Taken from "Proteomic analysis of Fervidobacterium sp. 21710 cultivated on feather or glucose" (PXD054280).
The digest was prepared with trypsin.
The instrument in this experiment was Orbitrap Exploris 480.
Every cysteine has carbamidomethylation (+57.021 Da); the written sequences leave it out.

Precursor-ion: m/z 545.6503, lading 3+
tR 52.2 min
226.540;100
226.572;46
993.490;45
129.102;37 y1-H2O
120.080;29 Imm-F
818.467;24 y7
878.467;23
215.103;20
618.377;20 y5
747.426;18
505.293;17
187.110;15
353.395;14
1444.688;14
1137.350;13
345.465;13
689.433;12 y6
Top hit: KVLESFLEAETLKK (about even)
Neutral mass: 1633.929 Da